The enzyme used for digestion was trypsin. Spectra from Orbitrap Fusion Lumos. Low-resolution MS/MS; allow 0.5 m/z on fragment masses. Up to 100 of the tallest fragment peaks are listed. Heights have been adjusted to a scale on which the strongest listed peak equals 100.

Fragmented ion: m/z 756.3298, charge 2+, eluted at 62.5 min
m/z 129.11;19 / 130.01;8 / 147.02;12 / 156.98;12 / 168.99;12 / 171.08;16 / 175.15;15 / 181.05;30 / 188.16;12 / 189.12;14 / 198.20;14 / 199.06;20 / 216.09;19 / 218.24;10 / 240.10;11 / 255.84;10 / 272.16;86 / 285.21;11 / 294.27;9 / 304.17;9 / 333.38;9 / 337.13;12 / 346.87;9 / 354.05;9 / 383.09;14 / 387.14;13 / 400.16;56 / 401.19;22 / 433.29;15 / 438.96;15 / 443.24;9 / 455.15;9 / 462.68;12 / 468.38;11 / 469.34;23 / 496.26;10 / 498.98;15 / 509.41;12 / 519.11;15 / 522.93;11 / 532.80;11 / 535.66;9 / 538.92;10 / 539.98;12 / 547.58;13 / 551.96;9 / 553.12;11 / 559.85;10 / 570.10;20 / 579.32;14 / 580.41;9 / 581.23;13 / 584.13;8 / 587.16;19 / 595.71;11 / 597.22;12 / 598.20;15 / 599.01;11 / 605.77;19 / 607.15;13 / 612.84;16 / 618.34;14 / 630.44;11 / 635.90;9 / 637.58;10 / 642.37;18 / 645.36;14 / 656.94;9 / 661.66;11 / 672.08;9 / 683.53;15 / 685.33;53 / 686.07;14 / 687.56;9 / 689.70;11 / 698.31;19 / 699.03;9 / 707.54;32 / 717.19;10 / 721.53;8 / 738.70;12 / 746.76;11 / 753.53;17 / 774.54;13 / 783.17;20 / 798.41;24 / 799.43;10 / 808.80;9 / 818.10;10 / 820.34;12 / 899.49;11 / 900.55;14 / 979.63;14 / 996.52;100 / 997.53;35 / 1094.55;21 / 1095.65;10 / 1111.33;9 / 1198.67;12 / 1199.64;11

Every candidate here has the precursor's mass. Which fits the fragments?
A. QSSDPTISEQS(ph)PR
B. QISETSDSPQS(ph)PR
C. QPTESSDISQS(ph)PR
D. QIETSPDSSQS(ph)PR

A

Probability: 99%
Annotated peaks:
996.52,y9-H3PO4
272.16,y2
400.16,b4-H2O
685.33,y6-H3PO4
707.54,precursor-H3PO4++
798.41,y7-H3PO4 or b8-H2O
469.34,y4-H3PO4
1094.55,y9
783.17,y6
199.06,b2-NH3
216.09,b2
598.20,y5-H3PO4 or b6-H2O
175.15,y1
198.20,b2-H2O
1198.67,y11-H3PO4
188.16,a2
285.21,b3-H2O
1199.64,y11-H3PO4 iso1
899.49,y8-H3PO4
1095.65,y9 iso1